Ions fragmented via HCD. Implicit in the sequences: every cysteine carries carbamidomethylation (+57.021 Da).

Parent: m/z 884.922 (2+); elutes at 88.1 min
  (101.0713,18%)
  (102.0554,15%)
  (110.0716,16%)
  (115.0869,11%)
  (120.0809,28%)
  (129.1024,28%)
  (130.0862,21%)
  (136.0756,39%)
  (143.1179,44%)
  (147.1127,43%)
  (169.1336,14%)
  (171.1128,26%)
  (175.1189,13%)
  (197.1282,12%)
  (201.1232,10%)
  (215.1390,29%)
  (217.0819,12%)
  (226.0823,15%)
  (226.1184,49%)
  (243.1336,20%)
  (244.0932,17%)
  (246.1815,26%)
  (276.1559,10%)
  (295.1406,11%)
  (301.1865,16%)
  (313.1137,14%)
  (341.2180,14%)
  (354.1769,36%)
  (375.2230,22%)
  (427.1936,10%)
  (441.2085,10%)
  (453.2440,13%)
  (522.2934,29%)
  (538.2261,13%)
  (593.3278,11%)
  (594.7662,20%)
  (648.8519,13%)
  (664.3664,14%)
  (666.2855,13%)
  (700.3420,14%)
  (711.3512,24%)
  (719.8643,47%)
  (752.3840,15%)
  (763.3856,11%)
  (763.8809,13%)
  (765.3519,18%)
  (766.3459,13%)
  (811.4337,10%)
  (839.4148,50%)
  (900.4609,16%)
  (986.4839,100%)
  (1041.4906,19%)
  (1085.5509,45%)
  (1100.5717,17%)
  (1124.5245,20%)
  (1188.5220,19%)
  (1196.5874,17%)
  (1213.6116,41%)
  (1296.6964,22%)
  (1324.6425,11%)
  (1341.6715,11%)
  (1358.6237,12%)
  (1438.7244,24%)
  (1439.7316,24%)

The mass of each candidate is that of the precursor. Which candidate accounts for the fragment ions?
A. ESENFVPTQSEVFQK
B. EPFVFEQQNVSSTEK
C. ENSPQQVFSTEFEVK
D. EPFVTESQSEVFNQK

The answer is ENSPQQVFSTEFEVK, option C. b and y ion matches: 2 for A, 2 for B, 14 for C and 1 for D.

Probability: 0.99
Peak annotations:
101.0713 imm Q
102.0554 a1
120.0809 imm F
129.1024 y1-H2O
130.0862 y1-NH3
147.1127 y1
226.0823 b2-H2O
226.1184 PQ internal
244.0932 b2
246.1815 y2
313.1137 b3-H2O
354.1769 PQQ internal
375.2230 y3
427.1936 NSPQ internal
441.2085 SPQQ internal
453.2440 PQQV internal
522.2934 y4
538.2261 b5-H2O
666.2855 b6-H2O
711.3512 y12-NH3 2+
719.8643 y12 2+
752.3840 y6
763.3856 y13 2+
763.8809 y13 2+ isotope
765.3519 b7-H2O
839.4148 y7
986.4839 y8
1085.5509 y9
1196.5874 y10-NH3
1213.6116 y10
1324.6425 y11-NH3
1341.6715 y11
1438.7244 y12
1439.7316 y12 isotope